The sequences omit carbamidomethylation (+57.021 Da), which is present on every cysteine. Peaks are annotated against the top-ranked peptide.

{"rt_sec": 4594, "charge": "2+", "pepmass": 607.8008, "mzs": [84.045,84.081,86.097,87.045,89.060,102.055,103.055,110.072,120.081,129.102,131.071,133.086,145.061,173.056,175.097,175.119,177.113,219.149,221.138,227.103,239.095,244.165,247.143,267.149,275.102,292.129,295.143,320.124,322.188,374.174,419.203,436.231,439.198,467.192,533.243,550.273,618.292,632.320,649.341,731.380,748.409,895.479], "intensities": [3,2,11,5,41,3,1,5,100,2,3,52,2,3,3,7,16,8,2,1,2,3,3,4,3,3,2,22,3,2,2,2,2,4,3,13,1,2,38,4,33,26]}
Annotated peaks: 175.12 = y1 +R; 322.19 = y2 +F; 436.23 = y3 +N; 550.27 = y4 +N; 649.34 = y5 +V; 748.41 = y6 +V; 895.48 = y7 +F; 173.06 = b2 +DG; 320.12 = b3 +F; 467.19 = b4 +F; 419.20 = y3-NH3; 533.24 = y4-NH3; 632.32 = y5-NH3; 731.38 = y6-NH3; 145.06 = a2; 292.13 = a3; 439.20 = a4; 219.15 = internal FV-CO; 247.14 = internal FV; 267.15 = internal FF-CO; 295.14 = internal FF; 120.08 = immonium F
Match: DGFFVVNNFR
Confidence: almost certain, 99%
Alternatives: none
Modifications: none
Error: -0.8 ppm
Share of listed intensity explained: 64%
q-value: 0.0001
Taxon: Dreissena polymorpha
Residues the ladder does not order: D1-G2

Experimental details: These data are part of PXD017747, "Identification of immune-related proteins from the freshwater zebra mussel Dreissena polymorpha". The sample analysed here came from Dreissena polymorpha. Enzymatic digestion was performed using trypsin. Data acquired on Q Exactive HF.